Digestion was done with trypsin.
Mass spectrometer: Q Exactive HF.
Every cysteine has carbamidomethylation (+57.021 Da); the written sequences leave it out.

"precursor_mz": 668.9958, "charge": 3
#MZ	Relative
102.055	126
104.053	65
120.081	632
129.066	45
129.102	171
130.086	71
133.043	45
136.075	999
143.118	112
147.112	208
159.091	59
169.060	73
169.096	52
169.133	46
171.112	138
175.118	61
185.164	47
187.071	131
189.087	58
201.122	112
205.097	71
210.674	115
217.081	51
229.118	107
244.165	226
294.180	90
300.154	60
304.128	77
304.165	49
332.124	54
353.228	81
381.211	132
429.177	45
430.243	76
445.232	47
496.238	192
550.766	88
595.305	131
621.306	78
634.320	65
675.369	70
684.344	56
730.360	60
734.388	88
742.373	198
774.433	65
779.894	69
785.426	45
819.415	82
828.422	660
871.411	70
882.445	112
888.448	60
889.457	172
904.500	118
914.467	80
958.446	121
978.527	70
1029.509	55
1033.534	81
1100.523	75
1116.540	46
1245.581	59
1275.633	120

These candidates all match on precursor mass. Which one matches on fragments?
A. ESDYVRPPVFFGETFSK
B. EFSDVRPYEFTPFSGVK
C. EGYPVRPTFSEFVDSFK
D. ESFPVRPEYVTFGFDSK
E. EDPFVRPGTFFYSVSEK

The answer is C. Matched b and y fragment ions: 3 for A, 1 for B, 12 for C, 3 for D and 1 for E.

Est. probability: 99%
Peak labels:
ion	m/z
a1	102.055
F immonium	120.081
y1-H2O	129.102
y1-NH3	130.086
Y immonium	136.075
y1	147.112
b2-H2O	169.060
b2	187.071
int. SE-CO	189.087
int. SE	217.081
y2	294.180
b3-H2O	332.124
int. PVR	353.228
y3	381.211
b4-H2O	429.177
y4	496.238
y5	595.305
b6-H2O	684.344
y12 2+	730.360
y6	742.373
y13 2+	779.894
y14-H2O 2+	819.415
y14 2+	828.422
y7	871.411
b8-H2O	882.445
y8	958.446
b9-H2O	1029.509
b10-H2O	1116.540
b11-H2O	1245.581